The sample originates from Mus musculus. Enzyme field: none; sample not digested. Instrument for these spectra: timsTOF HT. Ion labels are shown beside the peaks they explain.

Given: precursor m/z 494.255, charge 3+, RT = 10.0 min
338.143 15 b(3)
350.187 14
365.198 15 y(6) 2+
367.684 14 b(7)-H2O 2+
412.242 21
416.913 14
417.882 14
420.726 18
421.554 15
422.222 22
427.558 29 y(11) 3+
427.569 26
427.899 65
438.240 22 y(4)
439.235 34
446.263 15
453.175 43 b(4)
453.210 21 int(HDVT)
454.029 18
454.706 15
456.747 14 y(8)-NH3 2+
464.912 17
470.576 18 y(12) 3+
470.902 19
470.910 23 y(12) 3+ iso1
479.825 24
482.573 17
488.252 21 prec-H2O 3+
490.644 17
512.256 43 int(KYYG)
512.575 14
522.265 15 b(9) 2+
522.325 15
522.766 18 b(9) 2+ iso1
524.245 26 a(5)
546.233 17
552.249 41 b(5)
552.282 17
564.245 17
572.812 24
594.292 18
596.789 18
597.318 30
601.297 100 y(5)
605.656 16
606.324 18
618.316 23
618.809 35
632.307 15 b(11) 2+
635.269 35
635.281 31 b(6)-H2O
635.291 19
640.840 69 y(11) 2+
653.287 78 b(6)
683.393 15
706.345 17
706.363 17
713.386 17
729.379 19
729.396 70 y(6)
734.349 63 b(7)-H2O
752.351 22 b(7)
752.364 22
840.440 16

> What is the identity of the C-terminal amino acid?
Alanine, symbol A.

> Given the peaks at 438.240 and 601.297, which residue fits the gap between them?
That is a gap of 163.057, so it matches tyrosine (Y) (residue mass 163.063).

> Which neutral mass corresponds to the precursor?
1479.743 Da; that is (m/z − 1.00728) times 3.

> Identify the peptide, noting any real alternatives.
AEHDVTVKYYGKA - almost certain